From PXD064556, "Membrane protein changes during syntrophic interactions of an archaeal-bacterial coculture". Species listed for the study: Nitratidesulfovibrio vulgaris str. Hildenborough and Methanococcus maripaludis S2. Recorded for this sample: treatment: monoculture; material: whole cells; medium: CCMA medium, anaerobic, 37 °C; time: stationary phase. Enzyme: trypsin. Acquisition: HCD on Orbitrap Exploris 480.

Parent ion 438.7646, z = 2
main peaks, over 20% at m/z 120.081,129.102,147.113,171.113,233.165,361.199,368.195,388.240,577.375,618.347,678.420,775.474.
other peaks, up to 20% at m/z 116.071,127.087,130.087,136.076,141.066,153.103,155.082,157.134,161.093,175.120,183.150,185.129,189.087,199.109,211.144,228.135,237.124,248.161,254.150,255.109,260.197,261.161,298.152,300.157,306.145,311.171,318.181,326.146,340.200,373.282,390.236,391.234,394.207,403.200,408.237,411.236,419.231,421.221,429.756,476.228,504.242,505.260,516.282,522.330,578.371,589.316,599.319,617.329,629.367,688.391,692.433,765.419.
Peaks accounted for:
147.113: y1
260.197: y2
373.282: y3
577.375: y5
678.420: y6
775.474: y7
388.240: y7++
199.109: b2
300.157: b3
504.242: b5
617.329: b6
129.102: y1-H2O
130.087: y1-NH3
599.319: b6-H2O
171.113: a2
429.756: parent-H2O++
233.165: int. FI-CO
261.161: int. FI
306.145: int. TGF
318.181: int. GFI
403.200: int. PTGF
419.231: int. TGFI
516.282: int. PTGFI
629.367: int. PTGFII
120.081: imm F
Call: TPTGFIIK, 99%
Mods: none
Formula: C42H69N9O11
Theoretical neutral mass: 875.5117 Da
Bonds covered: 6 of 7
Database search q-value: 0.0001
From protein: UPF0425 pyridoxal phosphate-dependent protein MMP0002 (MMP0002, Q6M1B4)
Residues: 286-293
Taxon: Methanococcus maripaludis
Observed mass: 875.515 Da
Order not fixed by the main ion series: G4-F5